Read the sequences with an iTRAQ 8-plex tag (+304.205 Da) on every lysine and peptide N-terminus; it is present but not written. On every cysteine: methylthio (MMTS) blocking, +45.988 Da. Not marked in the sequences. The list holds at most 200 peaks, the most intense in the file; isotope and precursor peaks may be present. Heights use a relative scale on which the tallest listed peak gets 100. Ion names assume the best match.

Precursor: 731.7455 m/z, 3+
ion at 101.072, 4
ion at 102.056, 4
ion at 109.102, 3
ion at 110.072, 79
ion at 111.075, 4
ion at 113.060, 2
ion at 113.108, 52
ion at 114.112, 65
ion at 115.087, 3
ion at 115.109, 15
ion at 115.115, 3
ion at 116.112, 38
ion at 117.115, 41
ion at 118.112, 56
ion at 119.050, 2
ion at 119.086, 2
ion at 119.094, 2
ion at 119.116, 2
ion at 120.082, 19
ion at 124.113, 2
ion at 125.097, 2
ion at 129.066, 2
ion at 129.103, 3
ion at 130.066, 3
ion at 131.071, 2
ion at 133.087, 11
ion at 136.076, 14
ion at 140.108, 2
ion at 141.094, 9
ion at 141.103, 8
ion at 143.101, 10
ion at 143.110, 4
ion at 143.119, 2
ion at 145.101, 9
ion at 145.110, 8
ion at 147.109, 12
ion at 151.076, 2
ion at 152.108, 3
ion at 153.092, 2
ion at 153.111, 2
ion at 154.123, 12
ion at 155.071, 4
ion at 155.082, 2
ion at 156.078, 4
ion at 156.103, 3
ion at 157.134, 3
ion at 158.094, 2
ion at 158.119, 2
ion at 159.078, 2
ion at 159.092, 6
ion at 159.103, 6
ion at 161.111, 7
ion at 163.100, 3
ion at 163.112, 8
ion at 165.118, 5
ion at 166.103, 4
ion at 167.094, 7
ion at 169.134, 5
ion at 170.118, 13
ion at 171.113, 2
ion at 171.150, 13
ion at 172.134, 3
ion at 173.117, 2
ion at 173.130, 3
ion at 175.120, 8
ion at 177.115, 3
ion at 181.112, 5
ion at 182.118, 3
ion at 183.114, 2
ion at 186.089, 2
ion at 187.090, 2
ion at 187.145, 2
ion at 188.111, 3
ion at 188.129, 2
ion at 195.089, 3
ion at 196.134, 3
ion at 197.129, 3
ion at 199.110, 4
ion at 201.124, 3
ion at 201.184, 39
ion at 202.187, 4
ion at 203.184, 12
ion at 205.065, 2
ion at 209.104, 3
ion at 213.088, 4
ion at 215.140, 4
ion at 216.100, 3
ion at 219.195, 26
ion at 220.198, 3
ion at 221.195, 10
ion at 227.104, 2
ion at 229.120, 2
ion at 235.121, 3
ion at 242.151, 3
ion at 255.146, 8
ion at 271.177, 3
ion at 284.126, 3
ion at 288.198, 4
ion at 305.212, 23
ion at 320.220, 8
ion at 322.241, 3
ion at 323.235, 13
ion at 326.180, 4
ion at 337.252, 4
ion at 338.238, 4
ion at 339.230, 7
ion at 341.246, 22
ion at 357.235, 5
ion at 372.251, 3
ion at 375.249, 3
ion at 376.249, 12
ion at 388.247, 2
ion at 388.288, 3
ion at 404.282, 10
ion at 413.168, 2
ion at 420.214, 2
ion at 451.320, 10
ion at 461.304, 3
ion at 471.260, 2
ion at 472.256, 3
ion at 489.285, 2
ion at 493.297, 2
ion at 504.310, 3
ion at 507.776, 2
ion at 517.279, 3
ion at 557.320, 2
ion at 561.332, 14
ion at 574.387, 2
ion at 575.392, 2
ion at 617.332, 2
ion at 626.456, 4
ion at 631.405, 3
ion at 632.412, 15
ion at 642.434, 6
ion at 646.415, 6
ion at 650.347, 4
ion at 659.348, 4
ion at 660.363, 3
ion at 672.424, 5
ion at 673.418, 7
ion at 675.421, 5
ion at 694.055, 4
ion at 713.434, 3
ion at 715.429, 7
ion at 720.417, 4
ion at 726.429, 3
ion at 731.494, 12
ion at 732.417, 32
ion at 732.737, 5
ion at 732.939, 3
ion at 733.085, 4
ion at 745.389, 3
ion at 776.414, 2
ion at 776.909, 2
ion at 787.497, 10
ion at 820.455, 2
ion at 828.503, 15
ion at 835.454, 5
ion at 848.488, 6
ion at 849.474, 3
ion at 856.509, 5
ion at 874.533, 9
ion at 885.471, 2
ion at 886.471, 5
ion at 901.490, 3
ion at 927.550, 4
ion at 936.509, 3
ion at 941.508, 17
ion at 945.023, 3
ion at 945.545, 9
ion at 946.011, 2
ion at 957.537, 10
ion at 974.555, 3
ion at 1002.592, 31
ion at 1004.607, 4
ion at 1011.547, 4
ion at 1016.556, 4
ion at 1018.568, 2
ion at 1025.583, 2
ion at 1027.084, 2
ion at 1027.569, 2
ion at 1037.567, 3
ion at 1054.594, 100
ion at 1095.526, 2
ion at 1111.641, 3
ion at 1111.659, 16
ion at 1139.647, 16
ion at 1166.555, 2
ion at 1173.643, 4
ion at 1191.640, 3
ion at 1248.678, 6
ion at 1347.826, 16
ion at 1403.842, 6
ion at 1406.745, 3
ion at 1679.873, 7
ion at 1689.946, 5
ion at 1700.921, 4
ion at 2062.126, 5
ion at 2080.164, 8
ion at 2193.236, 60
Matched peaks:
y9 1054.594
immonium H 110.072
tag reporter 114.112
precursor 2193.236
tag reporter 118.112
tag reporter 113.108
tag reporter 117.115
tag reporter 116.112
b8 1002.592
intact tag 305.212
a9 1111.659
b9 1139.647
y7 828.503
tag reporter 115.109
b3 561.332
b1 376.249
b5 787.497
y8 957.537
b6 874.533
b14 1679.873
y11 1248.678
y5 642.434
y16 1689.946
b17 2062.126
b6-H2O 856.509
y2 288.198
immonium H iso1 111.075
y10-H2O 1173.643
immonium Q 101.072
b7-H2O 927.550
immonium E 102.056
y12++ 660.363
internal-PEG 284.126
b2 504.310
tag reporter 115.115
y2-NH3 271.177
y13 1406.745
internal-SAG 216.100
y10 1191.640
b16-NH3++ 945.023
y9-NH3 1037.567
b13++ 776.414
tag reporter 119.116
internal-PEGE 413.168
Interpretation: AQGLLSAGHPEGEQIIRL
How sure: 99%
Chemical formula: C89[13C]7H161N28[15N]O29; Calculated mass: 2192.2220 Da; Precursor error: -3.3 ppm; Explained intensity: 48%; Bond coverage: 14 of 17; Protein match: Spectrin beta chain, erythrocytic (SPTB, P11277); Neutral mass: 2192.215 Da; Termini: one end was not made by the enzyme; Residues whose order the peaks leave open: G12-E13

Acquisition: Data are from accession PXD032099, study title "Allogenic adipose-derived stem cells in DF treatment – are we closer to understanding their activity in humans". The origin of the sample is Homo sapiens. Conditions of this sample: material: wound scraping; clinical group: neuropathic diabetic foot ulcer. Digestion: trypsin. The data come from Q Exactive. Peaks come from MaxQuant's processed lists, in which most multiply charged fragments are given as 1+.